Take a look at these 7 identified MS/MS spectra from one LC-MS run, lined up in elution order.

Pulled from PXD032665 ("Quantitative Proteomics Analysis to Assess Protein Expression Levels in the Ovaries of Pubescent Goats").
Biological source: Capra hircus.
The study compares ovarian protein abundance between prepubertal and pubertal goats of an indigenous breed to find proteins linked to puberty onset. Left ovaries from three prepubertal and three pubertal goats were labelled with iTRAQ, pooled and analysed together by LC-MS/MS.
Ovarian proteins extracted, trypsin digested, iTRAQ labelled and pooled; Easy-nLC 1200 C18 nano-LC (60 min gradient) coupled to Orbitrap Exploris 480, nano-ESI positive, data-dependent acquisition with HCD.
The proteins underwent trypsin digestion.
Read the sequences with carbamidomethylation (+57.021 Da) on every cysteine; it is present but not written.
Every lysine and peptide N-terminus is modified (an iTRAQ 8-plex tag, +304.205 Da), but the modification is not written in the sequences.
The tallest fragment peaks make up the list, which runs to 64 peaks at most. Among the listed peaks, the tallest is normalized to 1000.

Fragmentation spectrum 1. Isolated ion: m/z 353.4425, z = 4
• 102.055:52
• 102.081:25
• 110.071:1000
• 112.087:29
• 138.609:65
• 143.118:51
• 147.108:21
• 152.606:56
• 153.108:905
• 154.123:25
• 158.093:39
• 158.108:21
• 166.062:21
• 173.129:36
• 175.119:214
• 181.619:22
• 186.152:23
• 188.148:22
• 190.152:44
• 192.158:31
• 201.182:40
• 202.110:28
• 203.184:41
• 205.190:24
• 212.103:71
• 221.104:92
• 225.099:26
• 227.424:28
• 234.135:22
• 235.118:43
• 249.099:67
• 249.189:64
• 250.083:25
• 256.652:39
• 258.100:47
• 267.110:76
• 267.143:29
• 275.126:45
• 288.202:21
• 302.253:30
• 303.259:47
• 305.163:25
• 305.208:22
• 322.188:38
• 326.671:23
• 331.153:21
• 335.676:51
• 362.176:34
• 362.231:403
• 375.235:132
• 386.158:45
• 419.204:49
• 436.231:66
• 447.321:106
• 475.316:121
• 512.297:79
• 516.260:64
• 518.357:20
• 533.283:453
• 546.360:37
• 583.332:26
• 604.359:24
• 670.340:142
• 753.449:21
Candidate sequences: {"GIEHHPNFR": "very strong"}
PTMs: only the fixed ones; Intensity explained: 57%; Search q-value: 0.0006; Source protein: Bifunctional UDP-N-acetylglucosamine 2-epimerase/N-acetylmannosamine kinase (GNE, A0A452G8I9); Position in protein: 269-277; Observed mass: 1409.741 Da; Order not shown by the fragments: none
Explained peaks:
• 102.055:52 (imm. E)
• 102.081:25 (?)
• 110.071:1000 (imm. H)
• 112.087:29 (imm. R-NH3)
• 138.609:65 (?)
• 143.118:51 (?)
• 147.108:21 (?)
• 152.606:56 (?)
• 153.108:905 (?)
• 154.123:25 (?)
• 158.093:39 (y1-NH3+)
• 158.108:21 (?)
• 166.062:21 (?)
• 173.129:36 (?)
• 175.119:214 (y1+)
• 181.619:22 (?)
• 186.152:23 (?)
• 188.148:22 (?)
• 190.152:44 (?)
• 192.158:31 (?)
• 201.182:40 (?)
• 202.110:28 (?)
• 203.184:41 (?)
• 205.190:24 (?)
• 212.103:71 (internal PN)
• 221.104:92 (?)
• 225.099:26 (?)
• 227.424:28 (?)
• 234.135:22 (?)
• 235.118:43 (internal HP)
• 249.099:67 (internal EH-H2O)
• 249.189:64 (?)
• 250.083:25 (?)
• 256.652:39 (?)
• 258.100:47 (?)
• 267.110:76 (internal EH)
• 267.143:29 (y4++)
• 275.126:45 (internal HH)
• 288.202:21 (?)
• 302.253:30 (?)
• 303.259:47 (?)
• 305.163:25 (y2-NH3+)
• 305.208:22 (?)
• 322.188:38 (y2+)
• 326.671:23 (?)
• 331.153:21 (?)
• 335.676:51 (y5++)
• 362.176:34 (?)
• 362.231:403 (b1+)
• 375.235:132 (?)
• 386.158:45 (?)
• 419.204:49 (y3-NH3+)
• 436.231:66 (y3+)
• 447.321:106 (a2+)
• 475.316:121 (b2+)
• 512.297:79 (?)
• 516.260:64 (y4-NH3+)
• 518.357:20 (?)
• 533.283:453 (y4+)
• 546.360:37 (?)
• 583.332:26 (?)
• 604.359:24 (b3+)
• 670.340:142 (y5+)
• 753.449:21 (?)

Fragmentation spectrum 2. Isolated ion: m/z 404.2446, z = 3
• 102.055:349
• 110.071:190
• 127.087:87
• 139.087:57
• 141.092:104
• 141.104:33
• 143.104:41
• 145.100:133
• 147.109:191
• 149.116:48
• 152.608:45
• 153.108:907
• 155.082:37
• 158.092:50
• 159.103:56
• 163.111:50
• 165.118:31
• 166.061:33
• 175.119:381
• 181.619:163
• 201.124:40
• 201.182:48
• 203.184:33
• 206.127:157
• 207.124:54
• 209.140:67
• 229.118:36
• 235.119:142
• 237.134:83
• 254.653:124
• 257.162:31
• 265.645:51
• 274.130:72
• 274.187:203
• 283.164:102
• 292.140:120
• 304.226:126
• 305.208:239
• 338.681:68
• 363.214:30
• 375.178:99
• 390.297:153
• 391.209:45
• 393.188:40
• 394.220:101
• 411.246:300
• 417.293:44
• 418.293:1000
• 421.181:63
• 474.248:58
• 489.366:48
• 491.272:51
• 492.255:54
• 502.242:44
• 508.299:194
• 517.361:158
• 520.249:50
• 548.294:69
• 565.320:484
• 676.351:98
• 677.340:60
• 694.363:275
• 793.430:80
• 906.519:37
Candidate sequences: {"LVEGPHVR": "very strong"}
PTMs: only the fixed ones; Intensity explained: 65%; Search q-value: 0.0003; Observed mass: 1209.712 Da; Order not shown by the fragments: none
Explained peaks:
• 102.055:349 (imm. E)
• 110.071:190 (imm. H)
• 127.087:87 (internal GP-CO)
• 139.087:57 (?)
• 141.092:104 (?)
• 141.104:33 (?)
• 143.104:41 (?)
• 145.100:133 (?)
• 147.109:191 (?)
• 149.116:48 (?)
• 152.608:45 (?)
• 153.108:907 (?)
• 155.082:37 (internal GP)
• 158.092:50 (y1-NH3+)
• 159.103:56 (?)
• 163.111:50 (?)
• 165.118:31 (?)
• 166.061:33 (?)
• 175.119:381 (y1+)
• 181.619:163 (?)
• 201.124:40 (internal VE-CO)
• 201.182:48 (?)
• 203.184:33 (?)
• 206.127:157 (y3++)
• 207.124:54 (internal PH-CO)
• 209.140:67 (internal HV-CO)
• 229.118:36 (internal VE)
• 235.119:142 (internal PH)
• 237.134:83 (internal HV)
• 254.653:124 (y4++)
• 257.162:31 (y2-NH3+)
• 265.645:51 (?)
• 274.130:72 (?)
• 274.187:203 (y2+)
• 283.164:102 (y5++)
• 292.140:120 (internal GPH)
• 304.226:126 (?)
• 305.208:239 (?)
• 338.681:68 (y6-H2O++)
• 363.214:30 (?)
• 375.178:99 (?)
• 390.297:153 (a1+)
• 391.209:45 (internal GPHV)
• 393.188:40 (?)
• 394.220:101 (y3-NH3+)
• 411.246:300 (y3+)
• 417.293:44 (?)
• 418.293:1000 (b1+)
• 421.181:63 (internal EGPH)
• 474.248:58 (?)
• 489.366:48 (a2+)
• 491.272:51 (y4-NH3+)
• 492.255:54 (?)
• 502.242:44 (?)
• 508.299:194 (y4+)
• 517.361:158 (b2+)
• 520.249:50 (?)
• 548.294:69 (y5-NH3+)
• 565.320:484 (y5+)
• 676.351:98 (y6-H2O+)
• 677.340:60 (y6-NH3+)
• 694.363:275 (y6+)
• 793.430:80 (y7+)
• 906.519:37 (?)

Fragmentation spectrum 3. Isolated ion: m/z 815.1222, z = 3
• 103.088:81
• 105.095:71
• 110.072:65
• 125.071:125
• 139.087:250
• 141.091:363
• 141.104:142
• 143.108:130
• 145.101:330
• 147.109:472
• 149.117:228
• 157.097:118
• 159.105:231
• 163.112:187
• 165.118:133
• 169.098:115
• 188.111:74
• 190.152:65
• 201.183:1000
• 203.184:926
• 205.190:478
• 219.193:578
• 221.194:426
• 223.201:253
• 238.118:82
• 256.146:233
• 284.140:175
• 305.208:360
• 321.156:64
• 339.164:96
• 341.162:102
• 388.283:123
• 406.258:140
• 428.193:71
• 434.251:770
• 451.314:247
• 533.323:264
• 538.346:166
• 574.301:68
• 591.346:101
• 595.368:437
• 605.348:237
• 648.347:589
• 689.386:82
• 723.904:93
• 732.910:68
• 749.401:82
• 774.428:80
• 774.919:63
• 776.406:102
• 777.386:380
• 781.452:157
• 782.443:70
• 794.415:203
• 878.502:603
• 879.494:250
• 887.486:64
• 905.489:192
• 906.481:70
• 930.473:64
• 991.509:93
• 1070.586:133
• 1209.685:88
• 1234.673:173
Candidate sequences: {"EVDEKPASTPWGSK": "very strong"}
PTMs: only the fixed ones; Intensity explained: 36%; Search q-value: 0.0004; Observed mass: 2442.345 Da; Order not shown by the fragments: P6-A7
Explained peaks:
• 103.088:81 (?)
• 105.095:71 (?)
• 110.072:65 (?)
• 125.071:125 (?)
• 139.087:250 (?)
• 141.091:363 (?)
• 141.104:142 (?)
• 143.108:130 (?)
• 145.101:330 (?)
• 147.109:472 (?)
• 149.117:228 (?)
• 157.097:118 (?)
• 159.105:231 (?)
• 163.112:187 (?)
• 165.118:133 (?)
• 169.098:115 (?)
• 188.111:74 (?)
• 190.152:65 (?)
• 201.183:1000 (?)
• 203.184:926 (?)
• 205.190:478 (?)
• 219.193:578 (?)
• 221.194:426 (?)
• 223.201:253 (?)
• 238.118:82 (?)
• 256.146:233 (?)
• 284.140:175 (?)
• 305.208:360 (cleaved tag)
• 321.156:64 (?)
• 339.164:96 (?)
• 341.162:102 (?)
• 388.283:123 (?)
• 406.258:140 (a1+)
• 428.193:71 (internal PWGS)
• 434.251:770 (b1+)
• 451.314:247 (y1+)
• 533.323:264 (b2+)
• 538.346:166 (y2+)
• 574.301:68 (?)
• 591.346:101 (?)
• 595.368:437 (y3+)
• 605.348:237 (b5++)
• 648.347:589 (b3+)
• 689.386:82 (b7++)
• 723.904:93 (b8-H2O++)
• 732.910:68 (b8++)
• 749.401:82 (?)
• 774.428:80 (b9-H2O++)
• 774.919:63 (b9-NH3++)
• 776.406:102 (?)
• 777.386:380 (b4+)
• 781.452:157 (y4+)
• 782.443:70 (?)
• 794.415:203 (?)
• 878.502:603 (y5+)
• 879.494:250 (?)
• 887.486:64 (?)
• 905.489:192 (?)
• 906.481:70 (?)
• 930.473:64 (?)
• 991.509:93 (?)
• 1070.586:133 (?)
• 1209.685:88 (b5+)
• 1234.673:173 (y9+)

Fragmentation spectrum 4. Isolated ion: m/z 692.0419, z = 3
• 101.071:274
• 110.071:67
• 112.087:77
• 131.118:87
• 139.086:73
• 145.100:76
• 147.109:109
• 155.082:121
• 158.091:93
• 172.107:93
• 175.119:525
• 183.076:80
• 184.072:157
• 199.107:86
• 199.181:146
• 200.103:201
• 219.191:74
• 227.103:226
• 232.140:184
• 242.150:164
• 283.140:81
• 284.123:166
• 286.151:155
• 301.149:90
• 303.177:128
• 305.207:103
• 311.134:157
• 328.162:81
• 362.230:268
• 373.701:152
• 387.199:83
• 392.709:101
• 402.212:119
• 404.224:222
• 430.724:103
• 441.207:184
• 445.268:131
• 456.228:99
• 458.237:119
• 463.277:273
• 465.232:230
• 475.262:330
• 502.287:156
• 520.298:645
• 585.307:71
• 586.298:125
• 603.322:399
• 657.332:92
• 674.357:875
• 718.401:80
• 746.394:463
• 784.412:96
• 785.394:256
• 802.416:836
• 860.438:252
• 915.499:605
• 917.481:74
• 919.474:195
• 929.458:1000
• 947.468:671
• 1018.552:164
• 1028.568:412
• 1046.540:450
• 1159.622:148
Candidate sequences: {"GTGPEGGSVLLQAQATQR": "very strong"}
PTMs: only the fixed ones; Intensity explained: 78%; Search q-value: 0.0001; Observed mass: 2073.104 Da; Order not shown by the fragments: P4-E5
Explained peaks:
• 101.071:274 (imm. Q)
• 110.071:67 (?)
• 112.087:77 (imm. R-NH3)
• 131.118:87 (?)
• 139.086:73 (?)
• 145.100:76 (?)
• 147.109:109 (?)
• 155.082:121 (internal GP)
• 158.091:93 (y1-NH3+)
• 172.107:93 (internal QA-CO)
• 175.119:525 (y1+)
• 183.076:80 (?)
• 184.072:157 (?)
• 199.107:86 (internal PE-CO)
• 199.181:146 (?)
• 200.103:201 (internal QA)
• 219.191:74 (?)
• 227.103:226 (internal PE)
• 232.140:184 (?)
• 242.150:164 (internal LQ)
• 283.140:81 (internal QAT-H2O)
• 284.123:166 (internal GPE)
• 286.151:155 (y2-NH3+)
• 301.149:90 (internal QAT)
• 303.177:128 (y2+)
• 305.207:103 (?)
• 311.134:157 (?)
• 328.162:81 (internal QAQ)
• 362.230:268 (b1+)
• 373.701:152 (?)
• 387.199:83 (y3-NH3+)
• 392.709:101 (y7-H2O++)
• 402.212:119 (?)
• 404.224:222 (y3+)
• 430.724:103 (?)
• 441.207:184 (?)
• 445.268:131 (b2-H2O+)
• 456.228:99 (?)
• 458.237:119 (y4-NH3+)
• 463.277:273 (b2+)
• 465.232:230 (?)
• 475.262:330 (y4+)
• 502.287:156 (b3-H2O+)
• 520.298:645 (b3+)
• 585.307:71 (y5-H2O+)
• 586.298:125 (y5-NH3+)
• 603.322:399 (y5+)
• 657.332:92 (y6-NH3+)
• 674.357:875 (y6+)
• 718.401:80 (a5+)
• 746.394:463 (b5+)
• 784.412:96 (y7-H2O+)
• 785.394:256 (?)
• 802.416:836 (y7+)
• 860.438:252 (b7+)
• 915.499:605 (y8+)
• 917.481:74 (?)
• 919.474:195 (a8+)
• 929.458:1000 (b8-H2O+)
• 947.468:671 (b8+)
• 1018.552:164 (?)
• 1028.568:412 (?)
• 1046.540:450 (b9+)
• 1159.622:148 (b10+)

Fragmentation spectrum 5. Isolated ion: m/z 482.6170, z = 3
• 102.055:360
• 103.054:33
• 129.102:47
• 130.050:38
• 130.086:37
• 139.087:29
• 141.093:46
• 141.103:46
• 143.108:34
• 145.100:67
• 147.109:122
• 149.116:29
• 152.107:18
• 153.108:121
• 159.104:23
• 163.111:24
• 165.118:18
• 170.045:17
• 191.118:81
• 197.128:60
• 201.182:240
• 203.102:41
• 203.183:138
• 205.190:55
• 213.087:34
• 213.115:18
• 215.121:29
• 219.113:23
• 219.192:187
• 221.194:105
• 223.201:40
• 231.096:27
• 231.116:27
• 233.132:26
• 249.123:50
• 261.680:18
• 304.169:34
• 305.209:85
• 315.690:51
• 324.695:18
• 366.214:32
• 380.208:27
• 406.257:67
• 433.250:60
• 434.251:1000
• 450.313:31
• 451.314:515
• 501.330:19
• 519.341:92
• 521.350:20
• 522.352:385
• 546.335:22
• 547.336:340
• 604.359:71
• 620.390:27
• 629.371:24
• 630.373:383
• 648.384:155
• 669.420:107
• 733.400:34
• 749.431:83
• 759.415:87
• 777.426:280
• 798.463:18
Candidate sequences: {"ELTEFAK": "very strong"}
PTMs: only the fixed ones; Intensity explained: 66%; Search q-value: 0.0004; Observed mass: 1444.829 Da; Order not shown by the fragments: none
Explained peaks:
• 102.055:360 (imm. E)
• 103.054:33 (?)
• 129.102:47 (?)
• 130.050:38 (?)
• 130.086:37 (?)
• 139.087:29 (?)
• 141.093:46 (?)
• 141.103:46 (?)
• 143.108:34 (?)
• 145.100:67 (?)
• 147.109:122 (?)
• 149.116:29 (?)
• 152.107:18 (?)
• 153.108:121 (?)
• 159.104:23 (?)
• 163.111:24 (?)
• 165.118:18 (?)
• 170.045:17 (?)
• 191.118:81 (internal FA-CO)
• 197.128:60 (?)
• 201.182:240 (?)
• 203.102:41 (internal TE-CO)
• 203.183:138 (?)
• 205.190:55 (?)
• 213.087:34 (internal TE-H2O)
• 213.115:18 (?)
• 215.121:29 (?)
• 219.113:23 (internal FA)
• 219.192:187 (?)
• 221.194:105 (?)
• 223.201:40 (?)
• 231.096:27 (internal TE)
• 231.116:27 (?)
• 233.132:26 (?)
• 249.123:50 (?)
• 261.680:18 (y2++)
• 304.169:34 (?)
• 305.209:85 (cleaved tag)
• 315.690:51 (?)
• 324.695:18 (?)
• 366.214:32 (?)
• 380.208:27 (?)
• 406.257:67 (a1+)
• 433.250:60 (?)
• 434.251:1000 (b1+)
• 450.313:31 (?)
• 451.314:515 (y1+)
• 501.330:19 (?)
• 519.341:92 (a2+)
• 521.350:20 (?)
• 522.352:385 (y2+)
• 546.335:22 (?)
• 547.336:340 (b2+)
• 604.359:71 (?)
• 620.390:27 (a3+)
• 629.371:24 (?)
• 630.373:383 (b3-H2O+)
• 648.384:155 (b3+)
• 669.420:107 (y3+)
• 733.400:34 (?)
• 749.431:83 (a4+)
• 759.415:87 (b4-H2O+)
• 777.426:280 (b4+)
• 798.463:18 (y4+)

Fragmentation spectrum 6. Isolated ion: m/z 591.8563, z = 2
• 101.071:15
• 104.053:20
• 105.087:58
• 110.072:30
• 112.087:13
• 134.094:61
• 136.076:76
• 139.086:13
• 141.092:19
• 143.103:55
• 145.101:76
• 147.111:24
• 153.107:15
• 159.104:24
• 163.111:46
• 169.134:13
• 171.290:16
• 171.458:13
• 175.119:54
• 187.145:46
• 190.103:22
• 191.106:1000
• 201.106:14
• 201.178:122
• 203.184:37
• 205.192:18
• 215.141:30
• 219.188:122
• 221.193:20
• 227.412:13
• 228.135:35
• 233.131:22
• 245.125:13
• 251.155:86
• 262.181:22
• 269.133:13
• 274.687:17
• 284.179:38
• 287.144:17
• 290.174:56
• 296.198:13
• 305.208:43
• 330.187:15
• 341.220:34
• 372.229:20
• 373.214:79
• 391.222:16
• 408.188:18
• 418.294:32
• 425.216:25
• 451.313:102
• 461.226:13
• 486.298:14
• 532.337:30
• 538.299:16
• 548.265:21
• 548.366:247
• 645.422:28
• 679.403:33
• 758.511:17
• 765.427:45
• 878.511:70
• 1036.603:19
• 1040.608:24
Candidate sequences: {"INLIYSR": "strong"}
PTMs: only the fixed ones; Intensity explained: 11%; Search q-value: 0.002; Observed mass: 1181.698 Da; Order not shown by the fragments: Y5-S6
Explained peaks:
• 101.071:15 (?)
• 104.053:20 (?)
• 105.087:58 (?)
• 110.072:30 (?)
• 112.087:13 (imm. R-NH3)
• 134.094:61 (?)
• 136.076:76 (imm. Y)
• 139.086:13 (?)
• 141.092:19 (?)
• 143.103:55 (?)
• 145.101:76 (?)
• 147.111:24 (?)
• 153.107:15 (?)
• 159.104:24 (?)
• 163.111:46 (?)
• 169.134:13 (?)
• 171.290:16 (?)
• 171.458:13 (?)
• 175.119:54 (y1+)
• 187.145:46 (?)
• 190.103:22 (?)
• 191.106:1000 (?)
• 201.106:14 (?)
• 201.178:122 (?)
• 203.184:37 (?)
• 205.192:18 (?)
• 215.141:30 (?)
• 219.188:122 (?)
• 221.193:20 (?)
• 227.412:13 (?)
• 228.135:35 (?)
• 233.131:22 (?)
• 245.125:13 (y2-NH3+)
• 251.155:86 (?)
• 262.181:22 (?)
• 269.133:13 (?)
• 274.687:17 (?)
• 284.179:38 (?)
• 287.144:17 (?)
• 290.174:56 (?)
• 296.198:13 (?)
• 305.208:43 (?)
• 330.187:15 (?)
• 341.220:34 (?)
• 372.229:20 (?)
• 373.214:79 (?)
• 391.222:16 (?)
• 408.188:18 (y3-NH3+)
• 418.294:32 (b1+)
• 425.216:25 (y3+)
• 451.313:102 (?)
• 461.226:13 (?)
• 486.298:14 (?)
• 532.337:30 (b2+)
• 538.299:16 (y4+)
• 548.265:21 (?)
• 548.366:247 (?)
• 645.422:28 (b3+)
• 679.403:33 (?)
• 758.511:17 (b4+)
• 765.427:45 (y6+)
• 878.511:70 (?)
• 1036.603:19 (?)
• 1040.608:24 (?)

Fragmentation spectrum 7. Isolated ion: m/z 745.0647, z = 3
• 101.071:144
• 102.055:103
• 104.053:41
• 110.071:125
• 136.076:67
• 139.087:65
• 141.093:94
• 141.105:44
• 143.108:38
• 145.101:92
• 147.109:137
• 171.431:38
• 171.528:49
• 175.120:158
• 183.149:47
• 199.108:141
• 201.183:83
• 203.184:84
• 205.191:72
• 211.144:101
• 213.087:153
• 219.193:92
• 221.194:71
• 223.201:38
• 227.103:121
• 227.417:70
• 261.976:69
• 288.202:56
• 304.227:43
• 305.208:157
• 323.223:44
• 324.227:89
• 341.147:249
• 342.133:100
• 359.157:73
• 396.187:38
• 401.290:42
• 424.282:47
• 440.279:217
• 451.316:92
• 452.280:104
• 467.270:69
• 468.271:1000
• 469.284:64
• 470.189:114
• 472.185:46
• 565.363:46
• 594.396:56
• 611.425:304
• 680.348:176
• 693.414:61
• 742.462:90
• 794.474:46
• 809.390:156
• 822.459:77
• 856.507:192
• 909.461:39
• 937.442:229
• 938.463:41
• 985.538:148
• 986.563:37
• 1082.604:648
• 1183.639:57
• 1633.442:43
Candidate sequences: {"YPDEQLTPENMPLILR": "very strong"}
PTMs: only the fixed ones; Intensity explained: 67%; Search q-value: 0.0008; Observed mass: 2232.172 Da; Order not shown by the fragments: P2-D3, P12-L13
Explained peaks:
• 101.071:144 (imm. Q)
• 102.055:103 (imm. E)
• 104.053:41 (imm. M)
• 110.071:125 (?)
• 136.076:67 (imm. Y)
• 139.087:65 (?)
• 141.093:94 (?)
• 141.105:44 (?)
• 143.108:38 (?)
• 145.101:92 (?)
• 147.109:137 (?)
• 171.431:38 (?)
• 171.528:49 (?)
• 175.120:158 (y1+)
• 183.149:47 (internal PL-CO)
• 199.108:141 (internal TP)
• 201.183:83 (?)
• 203.184:84 (?)
• 205.191:72 (?)
• 211.144:101 (internal PL)
• 213.087:153 (internal PD)
• 219.193:92 (?)
• 221.194:71 (?)
• 223.201:38 (?)
• 227.103:121 (internal PE)
• 227.417:70 (?)
• 261.976:69 (?)
• 288.202:56 (y2+)
• 304.227:43 (?)
• 305.208:157 (?)
• 323.223:44 (?)
• 324.227:89 (internal PLI)
• 341.147:249 (internal PEN)
• 342.133:100 (?)
• 359.157:73 (?)
• 396.187:38 (?)
• 401.290:42 (y3+)
• 424.282:47 (?)
• 440.279:217 (a1+)
• 451.316:92 (?)
• 452.280:104 (?)
• 467.270:69 (?)
• 468.271:1000 (b1+)
• 469.284:64 (?)
• 470.189:114 (internal PDEQ)
• 472.185:46 (internal PENM)
• 565.363:46 (?)
• 594.396:56 (y5-NH3+)
• 611.425:304 (y5+)
• 680.348:176 (b3+)
• 693.414:61 (?)
• 742.462:90 (y6+)
• 794.474:46 (?)
• 809.390:156 (b4+)
• 822.459:77 (?)
• 856.507:192 (y7+)
• 909.461:39 (a5+)
• 937.442:229 (b5+)
• 938.463:41 (?)
• 985.538:148 (y8+)
• 986.563:37 (?)
• 1082.604:648 (y9+)
• 1183.639:57 (y10+)
• 1633.442:43 (?)